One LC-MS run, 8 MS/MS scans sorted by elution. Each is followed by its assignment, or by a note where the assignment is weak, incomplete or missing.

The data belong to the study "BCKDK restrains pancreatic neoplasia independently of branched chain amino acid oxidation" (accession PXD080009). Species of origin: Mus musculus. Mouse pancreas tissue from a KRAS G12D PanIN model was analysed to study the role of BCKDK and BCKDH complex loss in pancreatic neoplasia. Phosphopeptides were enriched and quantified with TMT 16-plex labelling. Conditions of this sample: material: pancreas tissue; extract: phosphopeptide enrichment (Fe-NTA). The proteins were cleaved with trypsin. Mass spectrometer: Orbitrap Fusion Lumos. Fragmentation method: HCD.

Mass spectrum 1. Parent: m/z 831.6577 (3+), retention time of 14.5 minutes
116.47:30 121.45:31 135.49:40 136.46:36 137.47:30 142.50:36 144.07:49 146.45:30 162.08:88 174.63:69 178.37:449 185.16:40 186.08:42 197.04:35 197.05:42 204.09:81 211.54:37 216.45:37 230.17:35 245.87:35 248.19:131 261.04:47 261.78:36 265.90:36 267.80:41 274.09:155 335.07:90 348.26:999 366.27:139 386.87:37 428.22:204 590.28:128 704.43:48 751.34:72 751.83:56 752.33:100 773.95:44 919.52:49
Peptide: no reliable match

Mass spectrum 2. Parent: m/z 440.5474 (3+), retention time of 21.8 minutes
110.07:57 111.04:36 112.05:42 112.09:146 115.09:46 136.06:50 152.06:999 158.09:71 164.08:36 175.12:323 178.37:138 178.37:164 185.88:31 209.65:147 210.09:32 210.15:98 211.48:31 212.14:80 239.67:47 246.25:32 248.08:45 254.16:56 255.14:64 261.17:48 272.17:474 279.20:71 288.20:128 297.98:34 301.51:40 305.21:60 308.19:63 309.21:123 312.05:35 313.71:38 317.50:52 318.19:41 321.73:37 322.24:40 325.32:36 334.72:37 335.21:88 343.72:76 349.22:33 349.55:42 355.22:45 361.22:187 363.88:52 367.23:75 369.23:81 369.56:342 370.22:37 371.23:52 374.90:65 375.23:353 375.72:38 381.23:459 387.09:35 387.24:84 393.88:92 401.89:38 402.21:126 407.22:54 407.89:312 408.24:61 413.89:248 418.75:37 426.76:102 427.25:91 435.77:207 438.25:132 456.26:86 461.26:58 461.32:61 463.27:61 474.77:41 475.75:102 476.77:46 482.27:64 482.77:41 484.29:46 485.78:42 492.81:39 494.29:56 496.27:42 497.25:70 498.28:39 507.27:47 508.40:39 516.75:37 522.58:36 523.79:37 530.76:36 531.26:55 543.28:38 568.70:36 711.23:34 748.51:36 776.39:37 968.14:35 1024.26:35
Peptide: no peptide assigned

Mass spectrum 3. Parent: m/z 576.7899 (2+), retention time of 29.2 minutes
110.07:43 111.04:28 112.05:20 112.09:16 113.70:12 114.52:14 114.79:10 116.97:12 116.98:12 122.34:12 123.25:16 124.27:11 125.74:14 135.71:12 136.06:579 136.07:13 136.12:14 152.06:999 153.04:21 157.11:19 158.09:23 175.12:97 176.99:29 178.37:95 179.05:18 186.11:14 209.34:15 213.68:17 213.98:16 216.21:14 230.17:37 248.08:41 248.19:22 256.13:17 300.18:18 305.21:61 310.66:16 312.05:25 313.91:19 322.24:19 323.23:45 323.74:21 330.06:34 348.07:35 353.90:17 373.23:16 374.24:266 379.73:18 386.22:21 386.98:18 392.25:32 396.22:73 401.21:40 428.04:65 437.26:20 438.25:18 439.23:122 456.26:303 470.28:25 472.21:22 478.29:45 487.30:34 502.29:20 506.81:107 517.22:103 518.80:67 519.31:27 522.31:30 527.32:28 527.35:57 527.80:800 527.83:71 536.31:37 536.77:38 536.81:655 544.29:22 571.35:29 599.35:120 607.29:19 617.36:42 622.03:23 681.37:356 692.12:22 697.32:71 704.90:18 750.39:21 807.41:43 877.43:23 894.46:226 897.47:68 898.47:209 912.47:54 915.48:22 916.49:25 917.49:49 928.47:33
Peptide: not identified

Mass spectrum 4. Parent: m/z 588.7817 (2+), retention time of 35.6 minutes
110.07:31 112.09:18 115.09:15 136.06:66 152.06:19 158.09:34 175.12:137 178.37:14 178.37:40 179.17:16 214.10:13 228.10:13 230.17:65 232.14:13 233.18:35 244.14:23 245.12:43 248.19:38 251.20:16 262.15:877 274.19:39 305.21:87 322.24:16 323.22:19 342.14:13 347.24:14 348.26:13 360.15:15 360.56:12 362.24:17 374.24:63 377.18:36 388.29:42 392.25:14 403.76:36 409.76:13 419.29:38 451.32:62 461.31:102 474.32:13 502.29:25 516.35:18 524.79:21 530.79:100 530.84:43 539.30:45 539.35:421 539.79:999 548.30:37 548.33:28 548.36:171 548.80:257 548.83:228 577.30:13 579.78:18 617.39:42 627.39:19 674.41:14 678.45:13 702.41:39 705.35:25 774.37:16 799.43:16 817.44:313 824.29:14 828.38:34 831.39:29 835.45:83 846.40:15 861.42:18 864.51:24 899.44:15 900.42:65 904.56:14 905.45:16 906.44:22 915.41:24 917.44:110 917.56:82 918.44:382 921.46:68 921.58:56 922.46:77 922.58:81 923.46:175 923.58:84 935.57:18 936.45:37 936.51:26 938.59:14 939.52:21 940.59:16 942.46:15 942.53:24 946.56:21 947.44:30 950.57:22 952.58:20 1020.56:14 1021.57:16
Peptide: (tmtpro)-S(ph)QSLDSR (highly likely)
Monoisotopic mass: 1175.5508 Da
Error: -1.7 ppm
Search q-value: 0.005
Assigned peaks: 112.09 [imm. R-17]; 158.09 [y1-17]; 175.12 [y1]; 244.14 [y2-18]; 245.12 [y2-17]; 262.15 [y2]; 305.21 [intact tag]; 360.15 [y3-17]; 377.18 [y3]; 502.29 [b2-98]; 539.79 [parent-98^2+]; 577.30 [y5]; 579.78 [parent-18^2+]; 702.41 [b4-98]; 705.35 [y6]; 817.44 [b5-98]; 915.41 [b5]

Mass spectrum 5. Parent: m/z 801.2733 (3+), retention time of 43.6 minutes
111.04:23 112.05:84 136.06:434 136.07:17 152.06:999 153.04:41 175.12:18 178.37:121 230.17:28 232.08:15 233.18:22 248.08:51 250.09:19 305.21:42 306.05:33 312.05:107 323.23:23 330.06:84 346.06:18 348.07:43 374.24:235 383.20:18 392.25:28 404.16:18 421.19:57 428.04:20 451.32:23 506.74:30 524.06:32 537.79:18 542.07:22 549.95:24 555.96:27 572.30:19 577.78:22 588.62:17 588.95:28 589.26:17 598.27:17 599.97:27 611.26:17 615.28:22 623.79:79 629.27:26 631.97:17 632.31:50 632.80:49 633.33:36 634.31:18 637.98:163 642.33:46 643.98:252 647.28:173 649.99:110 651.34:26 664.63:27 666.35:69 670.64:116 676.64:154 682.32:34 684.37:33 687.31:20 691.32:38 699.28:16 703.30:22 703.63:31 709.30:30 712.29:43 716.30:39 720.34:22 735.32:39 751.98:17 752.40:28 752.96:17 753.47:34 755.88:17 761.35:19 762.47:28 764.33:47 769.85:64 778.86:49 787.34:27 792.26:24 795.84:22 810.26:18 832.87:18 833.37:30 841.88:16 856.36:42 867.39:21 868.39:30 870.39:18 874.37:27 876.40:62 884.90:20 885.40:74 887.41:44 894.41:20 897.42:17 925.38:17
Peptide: no reliable match

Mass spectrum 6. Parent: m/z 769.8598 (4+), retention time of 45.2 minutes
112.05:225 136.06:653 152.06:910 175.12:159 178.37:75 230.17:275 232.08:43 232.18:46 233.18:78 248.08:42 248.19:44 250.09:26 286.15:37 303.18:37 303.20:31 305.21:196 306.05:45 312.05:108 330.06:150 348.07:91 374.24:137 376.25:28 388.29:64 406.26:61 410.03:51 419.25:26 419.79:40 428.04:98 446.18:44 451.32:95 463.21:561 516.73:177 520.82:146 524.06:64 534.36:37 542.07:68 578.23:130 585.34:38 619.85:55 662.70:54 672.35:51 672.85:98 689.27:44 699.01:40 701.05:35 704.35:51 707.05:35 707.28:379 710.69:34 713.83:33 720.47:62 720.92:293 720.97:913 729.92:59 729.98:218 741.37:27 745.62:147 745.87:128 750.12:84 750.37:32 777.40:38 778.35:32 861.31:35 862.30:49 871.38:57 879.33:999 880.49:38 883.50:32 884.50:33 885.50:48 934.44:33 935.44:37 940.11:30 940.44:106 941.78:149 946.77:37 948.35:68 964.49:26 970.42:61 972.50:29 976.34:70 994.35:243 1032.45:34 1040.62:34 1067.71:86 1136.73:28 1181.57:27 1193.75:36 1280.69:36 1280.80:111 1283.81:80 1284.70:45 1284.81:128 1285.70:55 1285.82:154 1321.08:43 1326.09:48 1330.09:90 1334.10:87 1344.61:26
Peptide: (tmtpro)-TK(tmtpro)SDES(ph)GEEK(tmtpro)NGDEDC(cam)QR (almost certain)
Monoisotopic mass: 3075.4274 Da
Error: -5.6 ppm
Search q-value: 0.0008
Assigned peaks: 175.12 [y1]; 286.15 [y2-17]; 303.18 [y2]; 305.21 [intact tag]; 406.26 [b1]; 419.79 [b2^2+]; 446.18 [y3-17]; 463.21 [y3]; 520.82 [b4^2+]; 578.23 [y4]; 585.34 [b5^2+]; 619.85 [b6-98^2+]; 689.27 [y5-18]; 707.28 [y5]; 777.40 [b9-98^2+]; 861.31 [y7-18]; 862.30 [y7-17]; 879.33 [y7]; 976.34 [y8-17]; 1040.62 [b4]

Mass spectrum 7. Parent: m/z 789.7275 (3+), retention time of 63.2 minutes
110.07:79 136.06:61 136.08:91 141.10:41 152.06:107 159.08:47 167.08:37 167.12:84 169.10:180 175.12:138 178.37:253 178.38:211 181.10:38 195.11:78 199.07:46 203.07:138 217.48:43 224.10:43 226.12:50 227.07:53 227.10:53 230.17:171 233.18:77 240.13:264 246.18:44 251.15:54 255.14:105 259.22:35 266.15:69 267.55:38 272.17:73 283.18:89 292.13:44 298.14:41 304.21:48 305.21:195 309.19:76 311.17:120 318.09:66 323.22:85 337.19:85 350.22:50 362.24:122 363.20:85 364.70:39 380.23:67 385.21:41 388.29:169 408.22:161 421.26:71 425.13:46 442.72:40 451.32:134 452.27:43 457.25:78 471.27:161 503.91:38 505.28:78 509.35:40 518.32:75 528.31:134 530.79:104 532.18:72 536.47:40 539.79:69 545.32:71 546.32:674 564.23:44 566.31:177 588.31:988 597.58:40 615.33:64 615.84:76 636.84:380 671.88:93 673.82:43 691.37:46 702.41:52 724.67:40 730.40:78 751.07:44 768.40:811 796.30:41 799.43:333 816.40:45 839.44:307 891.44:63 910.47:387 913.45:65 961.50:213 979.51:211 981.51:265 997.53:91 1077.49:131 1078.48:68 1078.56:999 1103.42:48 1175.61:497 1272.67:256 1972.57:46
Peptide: (tmtpro)-GPSPSS(ph)PTPPPAAAPAEQAPR (highly likely)
Monoisotopic mass: 2366.1592 Da
Error: +0.6 ppm
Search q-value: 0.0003
Assigned peaks: 141.10 [internal PA-28]; 167.12 [internal PP-28]; 169.10 [internal PA]; 175.12 [y1]; 195.11 [internal PP]; 240.13 [internal PAA]; 255.14 [y2-17]; 266.15 [internal PPA]; 272.17 [y2]; 298.14 [internal PAE]; 305.21 [intact tag]; 311.17 [internal PAAA]; 337.19 [internal PPAA]; 362.24 [b1]; 363.20 [internal PPPA]; 408.22 [internal PPAAA]; 471.27 [y4]; 505.28 [internal PPPAAA]; 518.32 [a3]; 528.31 [b3-18]; 539.79 [y11^2+]; 546.32 [b3]; 588.31 [y12^2+]; 636.84 [y13^2+]; 702.41 [a5]; 730.40 [b5]; 768.40 [y7]; 799.43 [b6-98]; 839.44 [y8]; 910.47 [y9]; 981.51 [y10]; 997.53 [b8-98]; 1077.49 [b8-18]; 1078.56 [y11]; 1175.61 [y12]; 1272.67 [y13]

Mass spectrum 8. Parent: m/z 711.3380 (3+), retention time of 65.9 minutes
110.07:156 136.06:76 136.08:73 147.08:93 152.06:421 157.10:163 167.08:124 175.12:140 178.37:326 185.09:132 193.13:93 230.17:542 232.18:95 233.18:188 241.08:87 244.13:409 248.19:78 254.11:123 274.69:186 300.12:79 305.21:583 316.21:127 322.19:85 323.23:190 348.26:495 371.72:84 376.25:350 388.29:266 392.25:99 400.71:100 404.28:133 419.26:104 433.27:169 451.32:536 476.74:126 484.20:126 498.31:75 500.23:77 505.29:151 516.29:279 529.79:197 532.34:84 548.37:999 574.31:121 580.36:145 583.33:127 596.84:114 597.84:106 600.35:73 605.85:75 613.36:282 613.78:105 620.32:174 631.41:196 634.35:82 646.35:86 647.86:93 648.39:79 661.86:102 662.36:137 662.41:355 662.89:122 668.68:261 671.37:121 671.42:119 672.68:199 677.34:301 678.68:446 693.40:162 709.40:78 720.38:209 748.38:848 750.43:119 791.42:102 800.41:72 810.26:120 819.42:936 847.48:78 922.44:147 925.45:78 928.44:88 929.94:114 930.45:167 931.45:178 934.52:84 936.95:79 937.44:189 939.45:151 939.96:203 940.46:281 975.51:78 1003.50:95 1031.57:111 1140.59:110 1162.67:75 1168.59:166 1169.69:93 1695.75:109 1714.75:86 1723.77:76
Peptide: no reliable match